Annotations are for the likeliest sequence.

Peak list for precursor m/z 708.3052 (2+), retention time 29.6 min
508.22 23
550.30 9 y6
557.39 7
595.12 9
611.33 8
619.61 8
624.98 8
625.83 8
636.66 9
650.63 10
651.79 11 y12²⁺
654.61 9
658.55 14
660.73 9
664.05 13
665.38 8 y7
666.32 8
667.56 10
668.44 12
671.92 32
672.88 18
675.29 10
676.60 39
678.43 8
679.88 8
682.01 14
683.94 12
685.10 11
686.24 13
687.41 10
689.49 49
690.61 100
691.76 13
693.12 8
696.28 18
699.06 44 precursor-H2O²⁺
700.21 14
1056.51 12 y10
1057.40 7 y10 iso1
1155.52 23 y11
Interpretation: IM(ox)VDM(diox)LDSDGSGK, 40%

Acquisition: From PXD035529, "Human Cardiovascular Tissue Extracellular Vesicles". Sample conditions: organism: Homo sapiens; material: carotid artery tissue extracellular vesicles. The digest was prepared with trypsin. The fragmentation method was CID, and the measurements were made on Orbitrap Fusion Lumos. Fragment tolerance: 0.5 m/z.